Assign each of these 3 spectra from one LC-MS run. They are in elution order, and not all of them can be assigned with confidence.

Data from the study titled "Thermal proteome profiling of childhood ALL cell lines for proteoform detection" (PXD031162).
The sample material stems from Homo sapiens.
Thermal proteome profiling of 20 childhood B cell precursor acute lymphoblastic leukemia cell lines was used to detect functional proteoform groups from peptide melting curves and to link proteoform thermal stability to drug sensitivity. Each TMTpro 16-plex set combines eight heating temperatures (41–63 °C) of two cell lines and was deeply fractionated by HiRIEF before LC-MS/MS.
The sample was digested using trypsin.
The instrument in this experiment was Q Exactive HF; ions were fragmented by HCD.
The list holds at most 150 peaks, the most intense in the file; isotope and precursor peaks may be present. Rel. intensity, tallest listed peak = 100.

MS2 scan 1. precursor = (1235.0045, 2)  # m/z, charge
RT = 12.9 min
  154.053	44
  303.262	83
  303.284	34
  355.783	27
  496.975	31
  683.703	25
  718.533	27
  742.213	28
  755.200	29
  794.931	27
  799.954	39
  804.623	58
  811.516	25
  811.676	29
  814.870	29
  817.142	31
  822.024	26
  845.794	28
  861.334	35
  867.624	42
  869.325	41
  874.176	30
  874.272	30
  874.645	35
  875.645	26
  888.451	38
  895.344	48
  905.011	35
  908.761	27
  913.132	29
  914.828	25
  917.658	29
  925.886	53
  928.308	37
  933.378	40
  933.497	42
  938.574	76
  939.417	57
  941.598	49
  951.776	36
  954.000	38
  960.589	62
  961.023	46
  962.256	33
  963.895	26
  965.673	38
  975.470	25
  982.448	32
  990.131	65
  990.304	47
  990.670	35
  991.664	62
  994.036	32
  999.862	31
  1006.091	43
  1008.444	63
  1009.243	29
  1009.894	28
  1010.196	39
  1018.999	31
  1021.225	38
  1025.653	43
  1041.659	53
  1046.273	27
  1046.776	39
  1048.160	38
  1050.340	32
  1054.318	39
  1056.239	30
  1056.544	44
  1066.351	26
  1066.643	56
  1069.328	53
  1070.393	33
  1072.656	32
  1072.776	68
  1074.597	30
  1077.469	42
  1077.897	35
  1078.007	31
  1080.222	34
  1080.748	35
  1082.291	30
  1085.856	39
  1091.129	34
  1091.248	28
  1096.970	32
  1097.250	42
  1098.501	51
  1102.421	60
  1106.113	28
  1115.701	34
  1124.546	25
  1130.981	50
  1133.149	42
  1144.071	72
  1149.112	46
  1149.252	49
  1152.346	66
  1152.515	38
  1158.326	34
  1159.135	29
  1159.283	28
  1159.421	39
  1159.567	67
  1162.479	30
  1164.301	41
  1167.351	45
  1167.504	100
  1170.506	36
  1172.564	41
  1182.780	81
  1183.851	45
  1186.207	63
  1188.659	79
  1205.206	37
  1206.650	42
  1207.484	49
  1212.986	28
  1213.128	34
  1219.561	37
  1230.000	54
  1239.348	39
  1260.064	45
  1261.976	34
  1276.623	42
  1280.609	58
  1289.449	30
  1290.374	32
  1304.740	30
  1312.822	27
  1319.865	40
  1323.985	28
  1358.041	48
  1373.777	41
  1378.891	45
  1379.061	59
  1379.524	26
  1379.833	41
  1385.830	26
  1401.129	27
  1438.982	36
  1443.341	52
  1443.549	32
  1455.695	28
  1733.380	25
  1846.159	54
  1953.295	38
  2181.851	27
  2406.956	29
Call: unknown

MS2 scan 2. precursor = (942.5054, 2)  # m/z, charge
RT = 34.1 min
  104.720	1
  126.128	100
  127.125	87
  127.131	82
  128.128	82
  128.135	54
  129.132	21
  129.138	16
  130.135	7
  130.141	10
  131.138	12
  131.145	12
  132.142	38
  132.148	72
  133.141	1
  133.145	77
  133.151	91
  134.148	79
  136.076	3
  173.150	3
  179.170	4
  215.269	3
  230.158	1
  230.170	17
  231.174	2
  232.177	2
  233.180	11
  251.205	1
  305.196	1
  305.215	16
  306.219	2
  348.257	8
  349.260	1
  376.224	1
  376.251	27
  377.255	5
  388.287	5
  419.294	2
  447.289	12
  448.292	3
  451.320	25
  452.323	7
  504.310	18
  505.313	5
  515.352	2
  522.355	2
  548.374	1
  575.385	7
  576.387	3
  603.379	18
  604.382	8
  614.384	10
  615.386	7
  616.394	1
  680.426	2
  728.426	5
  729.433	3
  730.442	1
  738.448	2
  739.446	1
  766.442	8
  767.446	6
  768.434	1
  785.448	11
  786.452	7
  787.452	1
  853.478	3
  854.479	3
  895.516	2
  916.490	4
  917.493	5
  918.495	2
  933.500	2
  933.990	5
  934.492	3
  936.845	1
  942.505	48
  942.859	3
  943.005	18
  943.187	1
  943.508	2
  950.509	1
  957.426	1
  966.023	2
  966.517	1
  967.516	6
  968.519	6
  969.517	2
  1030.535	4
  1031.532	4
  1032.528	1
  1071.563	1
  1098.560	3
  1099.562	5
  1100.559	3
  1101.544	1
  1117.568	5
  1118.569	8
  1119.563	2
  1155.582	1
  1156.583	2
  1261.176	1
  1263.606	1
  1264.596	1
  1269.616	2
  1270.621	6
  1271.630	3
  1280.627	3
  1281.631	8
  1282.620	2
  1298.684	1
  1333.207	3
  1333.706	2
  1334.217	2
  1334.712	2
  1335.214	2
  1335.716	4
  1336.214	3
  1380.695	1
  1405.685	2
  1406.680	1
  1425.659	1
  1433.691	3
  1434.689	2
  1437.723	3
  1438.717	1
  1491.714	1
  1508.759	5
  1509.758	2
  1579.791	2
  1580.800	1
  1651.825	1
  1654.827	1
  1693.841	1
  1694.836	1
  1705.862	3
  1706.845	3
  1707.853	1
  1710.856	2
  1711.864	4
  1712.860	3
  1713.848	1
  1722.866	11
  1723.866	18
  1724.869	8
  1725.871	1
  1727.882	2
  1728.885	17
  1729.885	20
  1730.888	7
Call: no confident match

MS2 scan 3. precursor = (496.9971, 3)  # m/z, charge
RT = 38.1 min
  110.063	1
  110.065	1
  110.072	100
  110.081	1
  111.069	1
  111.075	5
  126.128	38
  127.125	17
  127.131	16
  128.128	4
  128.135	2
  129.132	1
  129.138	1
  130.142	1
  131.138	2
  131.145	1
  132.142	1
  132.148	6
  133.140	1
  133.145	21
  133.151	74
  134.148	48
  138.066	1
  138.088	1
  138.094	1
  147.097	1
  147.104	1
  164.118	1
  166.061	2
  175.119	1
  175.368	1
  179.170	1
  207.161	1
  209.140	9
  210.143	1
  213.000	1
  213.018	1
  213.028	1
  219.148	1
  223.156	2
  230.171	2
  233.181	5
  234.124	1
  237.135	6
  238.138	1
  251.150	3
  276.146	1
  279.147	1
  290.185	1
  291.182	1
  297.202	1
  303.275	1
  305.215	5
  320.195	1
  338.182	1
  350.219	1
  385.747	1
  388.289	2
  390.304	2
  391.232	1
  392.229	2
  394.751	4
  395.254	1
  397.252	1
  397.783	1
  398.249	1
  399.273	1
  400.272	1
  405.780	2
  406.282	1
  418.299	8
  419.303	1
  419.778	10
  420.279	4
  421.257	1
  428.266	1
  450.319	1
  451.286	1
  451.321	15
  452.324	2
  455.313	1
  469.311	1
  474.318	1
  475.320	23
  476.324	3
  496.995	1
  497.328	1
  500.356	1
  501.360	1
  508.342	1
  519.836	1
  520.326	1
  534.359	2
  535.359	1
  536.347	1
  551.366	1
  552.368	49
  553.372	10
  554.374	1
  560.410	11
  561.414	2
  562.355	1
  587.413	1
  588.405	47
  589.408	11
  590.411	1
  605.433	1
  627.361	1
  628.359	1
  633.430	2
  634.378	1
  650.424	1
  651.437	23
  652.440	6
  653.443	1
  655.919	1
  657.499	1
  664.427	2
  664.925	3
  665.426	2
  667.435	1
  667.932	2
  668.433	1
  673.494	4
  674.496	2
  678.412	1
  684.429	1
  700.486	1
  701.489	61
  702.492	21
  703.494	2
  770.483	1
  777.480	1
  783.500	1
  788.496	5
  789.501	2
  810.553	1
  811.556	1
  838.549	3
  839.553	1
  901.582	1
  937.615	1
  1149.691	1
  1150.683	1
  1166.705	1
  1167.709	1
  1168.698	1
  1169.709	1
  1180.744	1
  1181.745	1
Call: [TMTpro]-LLGLHSIK[TMTpro]
Confidence: outside chance
Fragment assignments:
- 110.072: imm. H
- 111.075: imm. H M+1
- 126.128: reporter ion
- 127.125: reporter ion
- 127.131: reporter ion
- 128.128: reporter ion
- 128.135: reporter ion
- 129.132: reporter ion
- 129.138: reporter ion
- 130.142: reporter ion
- 131.138: reporter ion
- 131.145: reporter ion
- 132.142: reporter ion
- 132.148: reporter ion
- 133.140: reporter ion
- 133.145: reporter ion
- 133.151: reporter ion
- 134.148: reporter ion
- 223.156: internal LH-CO
- 251.150: internal LH
- 305.215: cleaved tag
- 338.182: internal LHS
- 385.747: y4-H2O²⁺
- 390.304: a1
- 394.751: y4²⁺
- 395.254: y4²⁺ M+1
- 418.299: b1
- 419.303: b1 M+1
- 419.778: b5²⁺
- 420.279: b5²⁺ M+1
- 421.257: internal LGLH
- 451.321: y1
- 452.324: y1 M+1
- 496.995: precursor³⁺
- 519.836: b7²⁺
- 536.347: y7²⁺
- 560.410: a3
- 561.414: a3 M+1
- 588.405: b3
- 589.408: b3 M+1
- 590.411: b3 M+2
- 633.430: y3-H2O
- 651.437: y3
- 652.440: y3 M+1
- 653.443: y3 M+2
- 673.494: a4
- 674.496: a4 M+1
- 701.489: b4
- 702.492: b4 M+1
- 703.494: b4 M+2
- 770.483: y4-H2O
- 788.496: y4
- 789.501: y4 M+1
- 810.553: a5
- 811.556: a5 M+1
- 838.549: b5
- 839.553: b5 M+1
- 901.582: y5